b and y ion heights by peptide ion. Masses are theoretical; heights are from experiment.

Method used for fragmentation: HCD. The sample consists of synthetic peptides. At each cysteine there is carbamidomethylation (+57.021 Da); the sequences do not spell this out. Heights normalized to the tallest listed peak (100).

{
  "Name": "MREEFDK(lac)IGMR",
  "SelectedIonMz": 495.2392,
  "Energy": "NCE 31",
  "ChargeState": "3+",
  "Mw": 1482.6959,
  "peaks": [[175.119,23,"y1"],[182.094,1,"y3++"],[238.636,3,"y4++"],[273.621,1,"b4++"],[288.149,4,"b2"],[306.159,6,"y2"],[338.694,5,"y5++"],[347.155,1,"b5++"],[363.181,100,"y3"],[396.208,1,"y6++"],[404.668,1,"b6++"],[417.191,5,"b3"],[476.265,56,"y4"],[504.726,5,"b7++"],[534.263,1,"y8++"],[546.234,18,"b4"],[676.381,11,"y5"],[676.835,1,"y10++"],[693.302,10,"b5"],[791.408,5,"y6"],[808.329,28,"b6"],[938.476,1,"y7"],[1008.445,19,"b7"],[1178.551,1,"b9"]]
}

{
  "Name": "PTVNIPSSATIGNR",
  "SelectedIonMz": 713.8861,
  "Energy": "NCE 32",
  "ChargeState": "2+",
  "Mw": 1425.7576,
  "peaks": [[175.119,10,"y1"],[199.108,10,"b2"],[289.162,1,"y2"],[298.176,8,"b3"],[346.183,2,"y3"],[412.219,37,"b4"],[451.738,1,"y9++"],[459.267,2,"y4"],[508.280,6,"y10++"],[525.303,12,"b5"],[560.315,2,"y5"],[565.302,3,"y11++"],[631.352,1,"y6"],[718.384,3,"y7"],[796.420,1,"b8"],[805.416,4,"y8"],[867.457,2,"b9"],[902.469,100,"y9"],[1015.553,4,"y10"],[1081.589,1,"b11"],[1129.596,5,"y11"],[1228.664,3,"y12"],[1329.712,1,"y13"]]
}

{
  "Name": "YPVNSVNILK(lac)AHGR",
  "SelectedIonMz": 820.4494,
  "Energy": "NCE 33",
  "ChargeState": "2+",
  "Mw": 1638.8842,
  "peaks": [[175.119,47,"y1"],[232.140,36,"y2"],[261.123,47,"b2"],[360.192,11,"b3"],[369.199,21,"y3"],[440.236,28,"y4"],[474.235,9,"b4"],[636.353,100,"b11++"],[640.353,21,"y5"],[640.857,6,"y11++"],[753.437,33,"y6"],[866.521,11,"y7"],[980.564,41,"y8"],[1079.632,15,"y9"],[1166.664,12,"y10"],[1280.707,21,"y11"],[1379.775,7,"y12"]]
}

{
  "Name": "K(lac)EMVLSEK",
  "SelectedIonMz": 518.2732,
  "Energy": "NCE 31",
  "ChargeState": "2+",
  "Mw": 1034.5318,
  "peaks": [[147.113,77,"y1"],[330.166,49,"b2"],[363.187,43,"y3"],[418.215,17,"y7++"],[445.220,9,"b7++"],[461.206,40,"b3"],[476.271,65,"y4"],[560.275,13,"b4"],[575.340,21,"y5"],[706.380,100,"y6"],[760.391,1,"b6"],[835.423,57,"y7"],[889.434,2,"b7"]]
}

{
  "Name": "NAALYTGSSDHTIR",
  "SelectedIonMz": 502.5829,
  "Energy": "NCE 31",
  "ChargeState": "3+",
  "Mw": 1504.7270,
  "peaks": [[175.119,100,"y1"],[186.087,14,"b2"],[257.124,10,"b3"],[288.203,9,"y2"],[321.172,1,"y5++"],[370.208,1,"b4"],[408.204,1,"y7++"],[436.715,4,"y8++"],[487.239,9,"y9++"],[526.310,3,"y4"],[568.770,11,"y10++"],[625.312,4,"y11++"],[641.337,1,"y5"],[660.831,2,"y12++"],[696.349,1,"y13++"],[728.369,3,"y6"],[778.373,3,"b8"],[815.401,2,"y7"],[865.405,1,"b9"],[872.422,10,"y8"],[973.470,5,"y9"],[1136.533,2,"y10"]]
}